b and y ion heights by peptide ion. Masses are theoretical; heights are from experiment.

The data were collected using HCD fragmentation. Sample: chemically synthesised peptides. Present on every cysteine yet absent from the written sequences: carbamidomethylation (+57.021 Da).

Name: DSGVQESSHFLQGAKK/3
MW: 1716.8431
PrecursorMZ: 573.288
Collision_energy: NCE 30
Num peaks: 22
147.113 6 y1
203.066 18 b2
260.088 17 b3
275.208 4 y2
346.245 1 y3
359.156 9 b4
403.266 6 y4
464.772 4 y8++
508.288 5 y9++
531.325 4 y5
551.804 21 y10++
616.325 39 y11++
644.409 6 y6
680.354 80 y12++
729.889 20 y13++
758.399 100 y14++
791.477 8 y7
801.915 4 y15++
928.536 4 y8
1015.568 3 y9
1102.600 6 y10
1231.643 1 y11

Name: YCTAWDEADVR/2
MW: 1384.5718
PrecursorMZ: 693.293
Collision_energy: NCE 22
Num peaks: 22
175.119 8 y1
274.187 41 y2
324.101 100 b2
389.214 7 y3
425.149 26 b3
445.704 3 y7++
460.251 10 y4
496.186 22 b4
531.746 2 y9++
589.294 17 y5
611.761 21 y10++
682.265 13 b5
704.321 54 y6
797.292 5 b6
890.400 67 y7
926.335 2 b7
961.437 38 y8
997.372 2 b8
1062.485 99 y9
1112.399 7 b9
1211.467 1 b10
1222.516 3 y10

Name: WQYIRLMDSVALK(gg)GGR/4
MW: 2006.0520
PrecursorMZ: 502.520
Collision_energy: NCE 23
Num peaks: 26
175.119 4 y1
232.140 7 y2
266.154 36 y4++
289.162 100 y3
315.145 22 b2
322.696 45 y5++
358.214 43 y6++
383.201 3 y10+++
430.742 3 b6++
451.264 7 y8++
496.263 8 b7++
510.624 7 y13+++
531.300 63 y4
553.776 12 b8++
564.979 61 y14+++
573.640 20 b13+++
574.298 10 y10++
597.292 24 b9++
607.665 25 y15+++
644.384 58 y5
646.826 24 b10++
682.345 49 b11++
715.421 28 y6
738.887 12 b12++
747.394 5 b5
1193.577 5 b9

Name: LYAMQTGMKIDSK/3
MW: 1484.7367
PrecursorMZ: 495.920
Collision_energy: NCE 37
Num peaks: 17
147.113 28 y1
175.090 43 y3++
234.145 100 y2
277.155 26 b2
348.192 4 b3
349.172 19 y3
440.234 2 y8++
462.256 19 y4
504.263 2 y9++
569.783 9 y10++
590.351 21 y5
605.302 11 y11++
721.391 9 y6
778.413 40 y7
879.460 64 y8
1007.519 11 y9
1138.559 2 y10

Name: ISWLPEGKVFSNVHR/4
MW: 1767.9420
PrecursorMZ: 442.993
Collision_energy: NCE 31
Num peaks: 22
175.119 14 y1
201.123 11 b2
312.178 9 y2
348.530 1 y9+++
380.198 3 y6++
387.203 5 b3
411.246 4 y3
423.895 38 y11+++
429.733 3 y7++
461.589 3 y12+++
493.780 2 y8++
522.291 21 y9++
525.289 7 y4
586.812 13 y10++
612.321 15 y5
635.339 100 y11++
691.881 19 y12++
759.390 32 y6
858.458 25 y7
986.553 2 y8
1043.574 9 y9
1172.617 3 y10

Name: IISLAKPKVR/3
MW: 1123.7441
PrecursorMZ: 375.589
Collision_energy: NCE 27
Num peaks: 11
175.119 3 y1
227.175 6 b2
250.171 2 y4++
314.219 5 y5++
349.737 9 y6++
406.279 8 y7++
449.795 100 y8++
499.335 32 y4
506.337 24 y9++
627.430 5 y5
698.467 10 y6

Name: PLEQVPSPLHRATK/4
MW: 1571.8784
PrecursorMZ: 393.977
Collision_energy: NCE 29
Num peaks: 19
147.113 13 y1
211.144 44 b2
248.160 4 y2
274.836 3 y7+++
306.682 10 y5++
319.198 2 y3
336.198 17 y9+++
340.187 37 b3
363.224 7 y6++
411.751 91 y7++
455.267 45 y8++
468.245 100 b4
475.299 9 y4
503.793 47 y9++
567.314 10 b5
612.358 43 y5
725.442 19 y6
822.494 42 y7
909.526 11 y8

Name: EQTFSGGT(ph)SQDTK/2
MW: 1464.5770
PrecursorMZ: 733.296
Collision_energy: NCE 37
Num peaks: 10
147.113 32 y1
248.160 87 y2
258.108 100 b2
359.156 33 b3
363.187 40 y3
491.246 45 y4
578.278 84 y5
873.335 42 y8
960.367 52 y9
1208.483 14 y11

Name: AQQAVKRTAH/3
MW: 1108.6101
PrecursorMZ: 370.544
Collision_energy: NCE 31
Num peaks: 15
156.077 100 y1
200.103 43 b2
227.114 8 y2
242.635 3 y4++
306.682 12 y5++
328.162 8 y3
356.217 21 y6++
391.735 46 y7++
442.259 7 b8++
455.764 30 y8++
484.263 17 y4
519.794 7 y9++
612.358 41 y5
711.426 33 y6
782.463 17 y7